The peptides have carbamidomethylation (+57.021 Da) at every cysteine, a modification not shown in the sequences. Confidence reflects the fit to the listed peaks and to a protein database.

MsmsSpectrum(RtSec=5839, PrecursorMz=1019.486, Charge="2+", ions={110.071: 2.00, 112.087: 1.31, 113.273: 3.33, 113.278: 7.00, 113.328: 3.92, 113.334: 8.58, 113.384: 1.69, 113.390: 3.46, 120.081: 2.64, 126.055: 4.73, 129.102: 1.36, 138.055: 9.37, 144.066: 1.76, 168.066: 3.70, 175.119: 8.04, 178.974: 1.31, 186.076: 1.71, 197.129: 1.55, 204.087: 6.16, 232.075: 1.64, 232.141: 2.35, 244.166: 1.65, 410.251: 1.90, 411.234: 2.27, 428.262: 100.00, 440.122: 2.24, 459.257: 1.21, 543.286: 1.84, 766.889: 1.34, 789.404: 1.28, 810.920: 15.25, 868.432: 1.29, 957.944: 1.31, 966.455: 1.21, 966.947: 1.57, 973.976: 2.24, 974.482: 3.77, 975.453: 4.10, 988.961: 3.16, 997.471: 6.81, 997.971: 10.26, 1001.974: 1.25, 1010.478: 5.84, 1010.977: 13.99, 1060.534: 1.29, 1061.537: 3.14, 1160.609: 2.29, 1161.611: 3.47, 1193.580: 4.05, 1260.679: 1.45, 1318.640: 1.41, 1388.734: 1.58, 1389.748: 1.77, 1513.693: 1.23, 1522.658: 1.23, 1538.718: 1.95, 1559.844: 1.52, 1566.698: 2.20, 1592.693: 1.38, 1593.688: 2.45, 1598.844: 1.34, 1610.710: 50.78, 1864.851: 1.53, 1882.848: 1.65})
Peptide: ACADATLSQITNNIDPVGR plus a sodium ion in place of a proton (+21.982 Da), site not determined
Estimated confidence: 0.40
Measured neutral mass: 2036.957 Da
Peak labels: 112.087 immonium R-NH3, 175.119 y1, 197.129 internal PV, 232.075 b2, 232.141 y2, 410.251 y4-H2O, 411.234 y4-NH3, 428.262 y4, 440.122 b4, 543.286 y5, 868.432 y16++, 975.453 y18-NH3++, 1010.478 precursor-H2O++, 1010.977 precursor-NH3++, 1592.693 b15-H2O, 1593.688 b15-NH3, 1598.844 y15, 1610.710 b15

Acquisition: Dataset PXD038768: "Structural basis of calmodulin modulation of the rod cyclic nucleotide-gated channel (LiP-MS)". This one is from Bos taurus. Recorded for this sample: material: rod outer segment membranes. Protease for the digest: trypsin. Note that the data were acquired on Orbitrap Exploris 480 with HCD fragmentation.